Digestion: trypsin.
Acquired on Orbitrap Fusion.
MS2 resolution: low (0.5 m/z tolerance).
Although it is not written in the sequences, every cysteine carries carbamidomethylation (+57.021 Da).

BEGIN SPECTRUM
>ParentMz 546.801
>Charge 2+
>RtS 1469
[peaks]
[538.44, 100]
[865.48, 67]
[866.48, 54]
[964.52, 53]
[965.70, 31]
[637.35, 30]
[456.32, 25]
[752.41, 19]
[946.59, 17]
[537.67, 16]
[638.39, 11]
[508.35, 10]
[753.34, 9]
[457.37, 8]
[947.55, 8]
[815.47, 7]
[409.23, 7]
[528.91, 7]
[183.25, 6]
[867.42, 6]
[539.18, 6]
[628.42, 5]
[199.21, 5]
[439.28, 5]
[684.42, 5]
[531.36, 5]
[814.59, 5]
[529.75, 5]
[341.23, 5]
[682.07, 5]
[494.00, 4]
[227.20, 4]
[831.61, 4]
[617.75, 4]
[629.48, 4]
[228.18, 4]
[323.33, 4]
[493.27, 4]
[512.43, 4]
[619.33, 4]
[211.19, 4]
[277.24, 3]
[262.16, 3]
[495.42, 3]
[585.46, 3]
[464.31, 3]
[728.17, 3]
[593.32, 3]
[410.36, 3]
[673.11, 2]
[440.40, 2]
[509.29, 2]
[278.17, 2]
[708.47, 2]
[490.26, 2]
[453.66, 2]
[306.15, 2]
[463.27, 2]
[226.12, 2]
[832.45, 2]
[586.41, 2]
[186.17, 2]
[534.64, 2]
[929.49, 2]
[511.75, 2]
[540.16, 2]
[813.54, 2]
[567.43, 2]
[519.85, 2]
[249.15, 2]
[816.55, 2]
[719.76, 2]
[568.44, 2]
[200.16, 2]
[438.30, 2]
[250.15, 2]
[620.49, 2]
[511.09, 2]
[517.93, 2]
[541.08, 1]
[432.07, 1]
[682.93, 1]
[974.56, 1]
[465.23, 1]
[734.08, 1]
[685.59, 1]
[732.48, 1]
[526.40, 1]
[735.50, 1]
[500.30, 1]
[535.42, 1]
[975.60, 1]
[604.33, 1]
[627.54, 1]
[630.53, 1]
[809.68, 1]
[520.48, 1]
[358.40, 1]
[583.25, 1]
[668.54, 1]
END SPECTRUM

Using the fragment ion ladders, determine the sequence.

Precursor m/z 546.801 at 2+ works out to 1091.587 Da neutral mass.

y series, reading in from the C-terminus, initial value water plus a proton (19.018):
y2 262.16: +243.14 = a gap that may be D + K/Q, or E + N, or G + W, or R + S (this step gives no order)
y3 409.23: +147.07 = F
y4 508.35: +99.12 = V
y5 637.35: +129.00 = E
y6 752.41: +115.06 = D
y7 865.48: +113.07 = L/I
y8 964.52: +99.04 = V
Subtract the last y ion from the whole peptide (MH+): 128.07 = K/Q

b series read N-terminus first; origin at a proton (1.007):
b? 341.23: +340.22 = unidentified residues
b? 456.32: +115.09 = D
b? 585.46: +129.14 = E
b? 684.42: +98.96 = V
b? 831.61: +147.19 = F
b? 946.59: +114.98 = D
Step from the final b ion to the whole peptide (MH+ - H2O): 127.99 = K/Q

It matches KVIDEVFDK, which is 1091.586 Da by calculation. These steps cannot tell L from I or K from Q.

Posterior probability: 99%
What each peak is:
- b2-NH3, 211.19
- y2, 262.16
- b3-H2O, 323.33
- b3, 341.23
- y3, 409.23
- y3 isotope, 410.36
- b4-NH3, 439.28
- b4, 456.32
- b4 isotope, 457.37
- y4-H2O, 490.26
- y4, 508.35
- y4 isotope, 509.29
- precursor-H2O++, 537.67
- b5, 585.46
- y5-H2O, 619.33
- y5-H2O isotope, 620.49
- y5, 637.35
- y5 isotope, 638.39
- b6, 684.42
- b6 isotope, 685.59
- y6, 752.41
- y6 isotope, 753.34
- b7, 831.61
- b7 isotope, 832.45
- y7, 865.48
- b8, 946.59
- y8, 964.52
- y8 isotope, 965.70